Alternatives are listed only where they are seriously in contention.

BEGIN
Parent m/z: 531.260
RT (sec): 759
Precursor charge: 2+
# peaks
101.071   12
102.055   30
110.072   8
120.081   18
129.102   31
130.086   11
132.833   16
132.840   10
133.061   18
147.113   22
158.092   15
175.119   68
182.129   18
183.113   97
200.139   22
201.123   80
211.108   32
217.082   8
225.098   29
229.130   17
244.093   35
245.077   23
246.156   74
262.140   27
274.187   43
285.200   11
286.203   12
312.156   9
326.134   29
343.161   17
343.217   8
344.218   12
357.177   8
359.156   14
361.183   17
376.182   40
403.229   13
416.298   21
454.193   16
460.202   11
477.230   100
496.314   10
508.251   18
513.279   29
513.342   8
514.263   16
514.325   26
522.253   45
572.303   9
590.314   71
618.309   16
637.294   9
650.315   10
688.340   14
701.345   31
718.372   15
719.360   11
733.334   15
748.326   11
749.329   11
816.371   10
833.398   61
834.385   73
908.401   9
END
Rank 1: Q[Deamidated]VDQLTNDK - moderate, 75% or QVDQ[Deamidated]LTNDK - very low, 20%
Same sequence; the site is what is uncertain.
Source protein: Vimentin (VIM, P08670); Protein's organism: Homo sapiens
Peaks accounted for under the best match:
147.113: y1
262.140: y2
376.182: y3
477.230: y4
590.314: y5
718.372: y6
833.398: y7
129.102: y1-H2O
130.086: y1-NH3
359.156: y3-NH3
460.202: y4-NH3
572.303: y5-H2O
701.345: y6-NH3
816.371: y7-NH3
211.108: b2-H2O
326.134: b3-H2O
454.193: b4-H2O
102.055: a1
201.123: a2
522.253: p-H2O++
244.093: internal-DQ
343.161: internal-VDQ
357.177: internal-DQL
101.071: imm Q

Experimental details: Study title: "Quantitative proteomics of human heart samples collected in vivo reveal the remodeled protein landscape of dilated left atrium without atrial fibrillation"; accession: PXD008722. Sample organism: Homo sapiens. The sample: material: right atrium biopsy; clinical group: mitral valve regurgitation; fraction: 5. Proteins were subjected to digestion with trypsin. The measurements used Q Exactive as the mass spectrometer and HCD for fragmentation.